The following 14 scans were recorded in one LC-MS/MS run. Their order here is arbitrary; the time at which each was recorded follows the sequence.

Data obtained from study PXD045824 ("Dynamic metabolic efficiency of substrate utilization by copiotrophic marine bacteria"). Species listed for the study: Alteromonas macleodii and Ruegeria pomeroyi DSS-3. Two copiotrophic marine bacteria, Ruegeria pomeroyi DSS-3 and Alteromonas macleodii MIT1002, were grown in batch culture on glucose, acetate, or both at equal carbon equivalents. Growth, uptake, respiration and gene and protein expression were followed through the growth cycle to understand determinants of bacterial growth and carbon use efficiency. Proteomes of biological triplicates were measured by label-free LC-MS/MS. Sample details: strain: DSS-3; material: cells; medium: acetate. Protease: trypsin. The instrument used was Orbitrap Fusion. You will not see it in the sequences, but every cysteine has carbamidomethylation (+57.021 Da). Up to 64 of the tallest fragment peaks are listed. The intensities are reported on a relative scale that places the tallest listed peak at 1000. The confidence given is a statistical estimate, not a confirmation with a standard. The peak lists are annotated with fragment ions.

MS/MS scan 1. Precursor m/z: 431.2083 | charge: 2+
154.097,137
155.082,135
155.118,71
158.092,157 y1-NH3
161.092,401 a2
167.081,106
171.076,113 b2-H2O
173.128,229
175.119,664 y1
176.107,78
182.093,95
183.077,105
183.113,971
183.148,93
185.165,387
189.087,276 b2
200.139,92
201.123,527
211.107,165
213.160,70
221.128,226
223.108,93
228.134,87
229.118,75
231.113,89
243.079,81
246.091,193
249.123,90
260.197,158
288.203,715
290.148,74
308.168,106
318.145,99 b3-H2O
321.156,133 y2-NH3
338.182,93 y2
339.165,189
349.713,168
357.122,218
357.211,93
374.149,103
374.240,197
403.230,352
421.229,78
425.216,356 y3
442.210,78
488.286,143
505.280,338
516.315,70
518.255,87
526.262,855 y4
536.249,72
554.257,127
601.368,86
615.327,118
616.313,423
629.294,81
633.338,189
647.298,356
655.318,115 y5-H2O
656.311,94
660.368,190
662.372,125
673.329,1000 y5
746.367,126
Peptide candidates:
#1 STFTSYR | 99%
Retention time: 49.4 min

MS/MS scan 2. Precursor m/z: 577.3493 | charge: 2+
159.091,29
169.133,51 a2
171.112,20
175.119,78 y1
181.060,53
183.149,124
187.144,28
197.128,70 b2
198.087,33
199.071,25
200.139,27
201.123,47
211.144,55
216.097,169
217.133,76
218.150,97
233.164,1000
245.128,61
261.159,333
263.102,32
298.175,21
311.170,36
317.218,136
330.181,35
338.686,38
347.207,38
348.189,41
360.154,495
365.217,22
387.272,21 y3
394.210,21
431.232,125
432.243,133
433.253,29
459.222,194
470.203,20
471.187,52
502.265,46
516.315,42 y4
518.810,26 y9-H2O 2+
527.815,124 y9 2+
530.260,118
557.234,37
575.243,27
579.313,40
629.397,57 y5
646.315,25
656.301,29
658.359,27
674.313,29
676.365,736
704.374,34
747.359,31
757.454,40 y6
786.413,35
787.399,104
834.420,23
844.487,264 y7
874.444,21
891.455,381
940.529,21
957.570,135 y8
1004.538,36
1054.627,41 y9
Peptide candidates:
#1 VPLSQIEIVR | 99%
Another precursor seems to contribute: FLSQPFDVAK, 2+, precursor 576.31. Ions: y2 218.150, b2 261.159, y3 317.218, b3 348.189, y4 432.243, y5 579.313, y6 676.365, y8 891.455, y9 1004.538
Retention time: 86.8 min

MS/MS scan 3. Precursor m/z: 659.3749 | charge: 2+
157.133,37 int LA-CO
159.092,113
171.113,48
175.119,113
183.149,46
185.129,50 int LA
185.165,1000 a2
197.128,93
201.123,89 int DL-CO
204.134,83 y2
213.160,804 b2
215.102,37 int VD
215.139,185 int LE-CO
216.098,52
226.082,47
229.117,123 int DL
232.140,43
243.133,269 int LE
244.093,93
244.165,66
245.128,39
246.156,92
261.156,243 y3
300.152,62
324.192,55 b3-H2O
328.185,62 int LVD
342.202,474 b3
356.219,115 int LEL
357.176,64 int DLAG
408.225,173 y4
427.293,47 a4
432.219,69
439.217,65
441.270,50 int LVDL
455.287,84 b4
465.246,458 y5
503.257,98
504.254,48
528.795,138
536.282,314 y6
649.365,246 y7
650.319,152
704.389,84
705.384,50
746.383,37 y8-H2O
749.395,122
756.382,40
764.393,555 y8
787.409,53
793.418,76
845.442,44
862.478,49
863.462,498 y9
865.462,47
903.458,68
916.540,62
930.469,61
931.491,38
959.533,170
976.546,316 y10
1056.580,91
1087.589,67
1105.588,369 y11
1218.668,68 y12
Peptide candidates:
#1 VLELVDLAGFGGK | 99%
Retention time: 121.1 min

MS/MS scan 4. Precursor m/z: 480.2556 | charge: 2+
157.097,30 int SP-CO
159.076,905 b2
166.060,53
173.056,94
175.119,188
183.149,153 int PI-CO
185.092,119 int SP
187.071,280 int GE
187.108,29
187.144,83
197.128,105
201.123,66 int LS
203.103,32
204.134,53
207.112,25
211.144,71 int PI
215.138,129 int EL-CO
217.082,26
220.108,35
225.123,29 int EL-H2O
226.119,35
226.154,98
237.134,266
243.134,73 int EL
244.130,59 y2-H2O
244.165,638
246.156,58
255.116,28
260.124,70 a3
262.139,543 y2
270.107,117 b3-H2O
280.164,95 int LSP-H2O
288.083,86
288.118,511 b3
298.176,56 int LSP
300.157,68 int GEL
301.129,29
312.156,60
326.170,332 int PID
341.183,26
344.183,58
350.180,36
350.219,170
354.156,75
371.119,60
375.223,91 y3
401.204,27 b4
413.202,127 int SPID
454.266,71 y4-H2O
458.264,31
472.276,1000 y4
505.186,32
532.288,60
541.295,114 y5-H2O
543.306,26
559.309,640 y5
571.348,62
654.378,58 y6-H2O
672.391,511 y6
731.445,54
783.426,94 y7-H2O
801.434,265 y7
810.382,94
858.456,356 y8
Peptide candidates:
#1 TGELSPIDK | 99%
Retention time: 51.6 min

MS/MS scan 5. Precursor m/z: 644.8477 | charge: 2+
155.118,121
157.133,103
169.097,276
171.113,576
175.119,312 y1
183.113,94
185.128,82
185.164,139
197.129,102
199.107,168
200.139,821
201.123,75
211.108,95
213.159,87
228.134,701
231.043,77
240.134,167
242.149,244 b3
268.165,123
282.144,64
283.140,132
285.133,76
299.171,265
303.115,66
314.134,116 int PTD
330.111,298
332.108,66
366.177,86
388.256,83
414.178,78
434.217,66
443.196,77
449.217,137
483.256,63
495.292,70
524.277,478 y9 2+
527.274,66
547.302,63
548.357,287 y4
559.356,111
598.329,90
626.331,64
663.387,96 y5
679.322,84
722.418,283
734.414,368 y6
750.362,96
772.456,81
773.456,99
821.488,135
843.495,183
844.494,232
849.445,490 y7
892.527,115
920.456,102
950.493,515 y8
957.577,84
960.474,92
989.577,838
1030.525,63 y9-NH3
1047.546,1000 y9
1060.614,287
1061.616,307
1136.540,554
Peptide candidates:
#1 GALPTDADFLLR | 99%
Retention time: 108.0 min

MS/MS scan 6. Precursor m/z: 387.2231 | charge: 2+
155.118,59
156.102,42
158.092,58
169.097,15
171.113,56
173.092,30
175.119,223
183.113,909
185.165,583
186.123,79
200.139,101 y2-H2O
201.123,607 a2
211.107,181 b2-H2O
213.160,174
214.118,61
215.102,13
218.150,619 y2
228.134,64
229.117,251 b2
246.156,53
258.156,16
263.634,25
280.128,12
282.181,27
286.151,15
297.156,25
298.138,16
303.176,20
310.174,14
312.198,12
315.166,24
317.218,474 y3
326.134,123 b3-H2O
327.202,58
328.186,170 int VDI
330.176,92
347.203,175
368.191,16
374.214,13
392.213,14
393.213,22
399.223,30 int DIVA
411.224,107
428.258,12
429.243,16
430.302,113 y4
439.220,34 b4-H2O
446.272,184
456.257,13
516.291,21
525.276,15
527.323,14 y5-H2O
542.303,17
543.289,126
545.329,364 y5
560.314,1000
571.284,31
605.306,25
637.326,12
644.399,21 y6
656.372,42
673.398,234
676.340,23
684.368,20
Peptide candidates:
#1 EVDIVAK | 99%
Another precursor seems to contribute: VLNVTAR, 2+, precursor 386.74. Ions: y1 175.119, b2 213.160, y2 246.156, b3 327.202, y3 347.203, y4 446.272, y5 560.314, y6 673.398
Retention time: 45.7 min

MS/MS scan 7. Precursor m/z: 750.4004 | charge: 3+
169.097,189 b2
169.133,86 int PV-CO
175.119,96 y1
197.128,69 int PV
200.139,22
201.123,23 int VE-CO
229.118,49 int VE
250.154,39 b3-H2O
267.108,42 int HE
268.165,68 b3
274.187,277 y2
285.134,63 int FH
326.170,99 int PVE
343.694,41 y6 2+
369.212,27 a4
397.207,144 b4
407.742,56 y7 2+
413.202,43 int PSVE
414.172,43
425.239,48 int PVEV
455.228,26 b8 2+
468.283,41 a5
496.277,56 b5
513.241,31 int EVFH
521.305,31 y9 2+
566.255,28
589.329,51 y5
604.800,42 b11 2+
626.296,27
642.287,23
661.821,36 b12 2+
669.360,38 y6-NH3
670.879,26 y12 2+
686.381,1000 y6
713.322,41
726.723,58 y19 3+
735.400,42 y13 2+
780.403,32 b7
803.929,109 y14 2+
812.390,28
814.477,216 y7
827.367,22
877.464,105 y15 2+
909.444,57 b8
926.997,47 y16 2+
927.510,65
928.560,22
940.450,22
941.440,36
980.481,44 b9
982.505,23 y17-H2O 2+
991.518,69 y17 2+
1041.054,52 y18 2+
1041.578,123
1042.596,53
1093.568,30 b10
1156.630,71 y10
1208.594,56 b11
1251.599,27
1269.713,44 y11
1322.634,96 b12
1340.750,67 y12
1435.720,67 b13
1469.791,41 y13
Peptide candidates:
#1 APVEVFHEALDNIKPSVEVR | 99%
Retention time: 102.7 min

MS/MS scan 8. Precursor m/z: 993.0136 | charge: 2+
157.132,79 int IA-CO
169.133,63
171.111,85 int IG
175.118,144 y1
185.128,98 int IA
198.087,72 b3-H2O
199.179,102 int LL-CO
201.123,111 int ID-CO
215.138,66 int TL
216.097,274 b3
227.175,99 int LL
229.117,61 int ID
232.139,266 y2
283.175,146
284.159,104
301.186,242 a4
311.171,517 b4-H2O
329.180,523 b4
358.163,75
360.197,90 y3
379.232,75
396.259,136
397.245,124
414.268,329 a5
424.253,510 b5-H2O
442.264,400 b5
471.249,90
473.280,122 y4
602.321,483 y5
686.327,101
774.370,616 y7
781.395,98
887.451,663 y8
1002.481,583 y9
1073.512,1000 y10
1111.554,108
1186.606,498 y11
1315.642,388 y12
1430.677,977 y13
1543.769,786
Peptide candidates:
#1 GGTLLIDEIADIGDELQGR | 99%
Retention time: 142.7 min

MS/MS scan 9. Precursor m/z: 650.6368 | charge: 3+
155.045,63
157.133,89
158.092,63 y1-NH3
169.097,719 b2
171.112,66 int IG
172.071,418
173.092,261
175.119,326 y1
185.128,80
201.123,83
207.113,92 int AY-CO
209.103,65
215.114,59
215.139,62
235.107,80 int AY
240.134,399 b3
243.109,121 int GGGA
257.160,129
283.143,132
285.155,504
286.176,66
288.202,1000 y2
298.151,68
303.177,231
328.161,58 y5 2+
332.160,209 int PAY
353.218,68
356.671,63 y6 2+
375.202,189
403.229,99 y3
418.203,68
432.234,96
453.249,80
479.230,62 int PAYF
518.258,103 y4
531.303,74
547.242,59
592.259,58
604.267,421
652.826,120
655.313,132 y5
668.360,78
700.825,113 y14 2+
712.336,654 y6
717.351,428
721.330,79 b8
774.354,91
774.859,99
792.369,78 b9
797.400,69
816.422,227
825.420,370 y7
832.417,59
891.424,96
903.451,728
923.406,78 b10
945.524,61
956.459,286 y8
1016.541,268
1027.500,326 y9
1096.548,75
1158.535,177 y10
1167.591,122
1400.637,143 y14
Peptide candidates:
#1 APAYFGGGAMAMIGHDDLR | 99%
Another precursor seems to contribute: GNLLSVLGEDGAR, 2+, precursor 650.85. Ions: b2 172.071, b3 285.155, y3 303.177, y4 418.203, y5 547.242, y6 604.267, y7 717.351, y8 816.422, y9 903.451, y10 1016.541
Retention time: 104.0 min

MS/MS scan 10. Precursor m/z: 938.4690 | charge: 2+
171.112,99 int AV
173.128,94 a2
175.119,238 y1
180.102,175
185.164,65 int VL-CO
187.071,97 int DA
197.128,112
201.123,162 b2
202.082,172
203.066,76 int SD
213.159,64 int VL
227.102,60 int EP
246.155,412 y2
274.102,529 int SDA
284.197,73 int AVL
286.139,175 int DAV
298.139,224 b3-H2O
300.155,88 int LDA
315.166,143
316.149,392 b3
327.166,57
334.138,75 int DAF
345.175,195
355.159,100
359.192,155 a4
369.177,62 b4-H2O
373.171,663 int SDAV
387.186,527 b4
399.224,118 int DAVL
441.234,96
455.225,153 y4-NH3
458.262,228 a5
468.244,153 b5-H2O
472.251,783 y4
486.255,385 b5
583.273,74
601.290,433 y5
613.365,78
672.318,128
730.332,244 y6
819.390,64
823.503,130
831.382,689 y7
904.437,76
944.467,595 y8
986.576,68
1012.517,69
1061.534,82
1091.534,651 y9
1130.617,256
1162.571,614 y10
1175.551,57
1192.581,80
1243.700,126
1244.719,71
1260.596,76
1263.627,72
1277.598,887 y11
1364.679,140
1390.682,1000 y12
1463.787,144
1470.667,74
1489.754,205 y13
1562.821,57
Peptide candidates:
#1 ISDAVLDAFLTEEPEAR | 99%
Another precursor seems to contribute: SNIVGYIGSYPIPEVIR, 2+, precursor 939.01. Ions: b2 202.082, b3 315.166, y5 613.365, y7 823.503, y10 1130.617, y11 1243.700, y13 1463.787
Retention time: 121.4 min

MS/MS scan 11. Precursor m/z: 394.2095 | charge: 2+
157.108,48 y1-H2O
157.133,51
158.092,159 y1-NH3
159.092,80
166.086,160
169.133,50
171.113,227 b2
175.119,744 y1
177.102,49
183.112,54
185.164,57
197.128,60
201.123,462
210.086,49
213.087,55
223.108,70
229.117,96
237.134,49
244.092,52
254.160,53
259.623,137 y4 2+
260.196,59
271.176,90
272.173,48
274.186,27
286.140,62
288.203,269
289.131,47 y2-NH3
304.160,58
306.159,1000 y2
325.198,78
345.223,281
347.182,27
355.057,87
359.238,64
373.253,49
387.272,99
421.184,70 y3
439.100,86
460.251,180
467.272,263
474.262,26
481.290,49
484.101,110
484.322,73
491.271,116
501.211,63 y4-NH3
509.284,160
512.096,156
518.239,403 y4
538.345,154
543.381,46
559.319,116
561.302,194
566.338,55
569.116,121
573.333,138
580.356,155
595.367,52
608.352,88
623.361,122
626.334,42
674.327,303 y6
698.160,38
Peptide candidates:
#1 IGVPDMR | 99%
Retention time: 65.1 min

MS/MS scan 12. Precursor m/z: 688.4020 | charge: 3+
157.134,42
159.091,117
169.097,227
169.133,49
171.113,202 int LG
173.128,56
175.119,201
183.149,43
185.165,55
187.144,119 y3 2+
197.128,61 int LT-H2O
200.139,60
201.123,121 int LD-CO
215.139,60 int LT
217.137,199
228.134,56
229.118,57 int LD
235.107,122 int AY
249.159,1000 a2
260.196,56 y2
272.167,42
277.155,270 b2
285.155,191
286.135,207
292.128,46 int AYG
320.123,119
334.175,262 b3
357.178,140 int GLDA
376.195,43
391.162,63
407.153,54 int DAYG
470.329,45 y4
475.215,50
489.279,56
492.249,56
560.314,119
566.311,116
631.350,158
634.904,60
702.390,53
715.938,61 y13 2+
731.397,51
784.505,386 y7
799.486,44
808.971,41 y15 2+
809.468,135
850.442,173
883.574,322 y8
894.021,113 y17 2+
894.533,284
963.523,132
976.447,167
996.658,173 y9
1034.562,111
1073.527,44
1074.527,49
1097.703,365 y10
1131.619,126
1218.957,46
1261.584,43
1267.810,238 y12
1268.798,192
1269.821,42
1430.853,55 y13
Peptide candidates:
#1 YLGLDAYGLTIVGTRPILK | 99%
Another precursor seems to contribute: DFGAVITVSDLDEAAALSNR, 3+, precursor 688.68. Ions: y1 175.119, b3 320.123, y3 376.195, b4 391.162, y4 489.279, y5 560.314, y6 631.350, y7 702.390
Retention time: 121.6 min

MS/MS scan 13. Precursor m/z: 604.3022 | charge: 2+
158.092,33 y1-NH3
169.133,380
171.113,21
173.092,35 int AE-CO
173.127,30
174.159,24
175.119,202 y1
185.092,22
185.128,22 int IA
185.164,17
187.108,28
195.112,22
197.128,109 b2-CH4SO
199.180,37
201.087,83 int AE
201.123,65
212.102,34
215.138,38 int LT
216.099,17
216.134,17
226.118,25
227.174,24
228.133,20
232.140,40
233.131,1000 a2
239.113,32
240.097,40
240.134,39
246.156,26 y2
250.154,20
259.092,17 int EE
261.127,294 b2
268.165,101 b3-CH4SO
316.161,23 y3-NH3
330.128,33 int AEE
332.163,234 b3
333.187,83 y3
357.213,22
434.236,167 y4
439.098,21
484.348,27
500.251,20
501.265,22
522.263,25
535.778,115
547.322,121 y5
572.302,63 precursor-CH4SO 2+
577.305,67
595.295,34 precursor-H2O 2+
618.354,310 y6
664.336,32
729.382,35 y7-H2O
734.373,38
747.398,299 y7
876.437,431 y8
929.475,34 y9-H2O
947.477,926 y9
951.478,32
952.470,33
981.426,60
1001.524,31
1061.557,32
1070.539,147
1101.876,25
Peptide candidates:
#1 M[+15.9949]IAEEALTSAR | 99%
Retention time: 62.3 min

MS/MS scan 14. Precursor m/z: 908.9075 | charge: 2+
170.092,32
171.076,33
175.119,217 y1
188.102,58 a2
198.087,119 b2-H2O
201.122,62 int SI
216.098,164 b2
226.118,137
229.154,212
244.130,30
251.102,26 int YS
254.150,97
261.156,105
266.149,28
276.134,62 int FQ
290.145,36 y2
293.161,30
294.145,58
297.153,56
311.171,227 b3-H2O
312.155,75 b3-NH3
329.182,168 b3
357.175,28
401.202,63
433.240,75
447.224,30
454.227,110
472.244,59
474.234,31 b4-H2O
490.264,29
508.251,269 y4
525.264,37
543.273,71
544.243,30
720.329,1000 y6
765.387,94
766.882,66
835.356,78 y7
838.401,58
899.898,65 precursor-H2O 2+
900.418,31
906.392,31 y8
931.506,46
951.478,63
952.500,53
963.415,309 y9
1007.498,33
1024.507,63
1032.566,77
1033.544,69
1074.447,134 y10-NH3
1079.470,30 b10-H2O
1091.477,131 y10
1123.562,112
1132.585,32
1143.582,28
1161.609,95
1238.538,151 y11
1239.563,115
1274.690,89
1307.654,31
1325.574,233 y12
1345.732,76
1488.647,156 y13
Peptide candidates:
#1 QSIYSFQGADPDAFDR | 99%
Another precursor seems to contribute: ASIEAALETGKDVVTANK, 2+, precursor 908.98. Ions: y2 261.156, b4 401.202, y4 433.240, b6 543.273, y10 1032.566, y11 1161.609, y12 1274.690, y13 1345.732
Retention time: 95.6 min